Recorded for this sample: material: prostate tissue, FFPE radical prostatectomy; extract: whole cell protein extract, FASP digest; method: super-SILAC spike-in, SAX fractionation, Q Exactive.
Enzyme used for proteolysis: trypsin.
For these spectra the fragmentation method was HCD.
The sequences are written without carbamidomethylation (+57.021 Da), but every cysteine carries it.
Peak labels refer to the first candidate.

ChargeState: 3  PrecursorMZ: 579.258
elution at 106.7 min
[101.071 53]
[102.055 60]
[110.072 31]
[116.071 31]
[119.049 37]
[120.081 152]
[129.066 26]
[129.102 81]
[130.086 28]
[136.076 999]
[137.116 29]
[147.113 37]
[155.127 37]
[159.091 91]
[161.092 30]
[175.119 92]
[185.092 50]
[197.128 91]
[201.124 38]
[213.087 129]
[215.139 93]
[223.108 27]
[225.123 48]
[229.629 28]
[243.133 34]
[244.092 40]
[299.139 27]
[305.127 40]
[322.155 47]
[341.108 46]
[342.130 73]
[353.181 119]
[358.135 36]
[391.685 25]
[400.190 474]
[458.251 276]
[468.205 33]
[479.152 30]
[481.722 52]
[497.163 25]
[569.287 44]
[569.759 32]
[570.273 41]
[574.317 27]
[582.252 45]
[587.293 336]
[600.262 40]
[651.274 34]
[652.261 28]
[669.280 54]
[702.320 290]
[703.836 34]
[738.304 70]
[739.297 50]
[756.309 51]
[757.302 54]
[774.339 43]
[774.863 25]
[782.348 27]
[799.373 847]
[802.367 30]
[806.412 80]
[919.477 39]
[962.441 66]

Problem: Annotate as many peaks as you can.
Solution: {"175.119": "y1 +R", "458.251": "y3 +PW", "229.629": "y3 2+", "587.293": "y4 +E", "702.320": "y5 +D", "799.373": "y6 +P", "400.190": "y6 2+", "962.441": "y7 +Y", "481.722": "y7 2+", "243.133": "b2 +EL", "600.262": "b5 +QDN", "569.287": "y4-H2O", "782.348": "y6-NH3", "225.123": "b2-H2O", "353.181": "b3-H2O", "468.205": "b4-H2O", "582.252": "b5-H2O", "669.280": "b6-H2O", "756.309": "b7-H2O", "757.302": "b7-NH3", "102.055": "a1", "215.139": "a2", "185.092": "int. PD-CO", "213.087": "int. PD", "244.092": "int. QD", "342.130": "int. PDE", "358.135": "int. QDN", "101.071": "immonium Q", "136.076": "immonium Y", "159.091": "immonium W"}

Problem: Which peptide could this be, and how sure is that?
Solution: ELQDNSSYPDEPWR
ID confidence: 0.99

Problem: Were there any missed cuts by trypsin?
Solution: None.

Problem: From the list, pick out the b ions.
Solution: b2 and b5.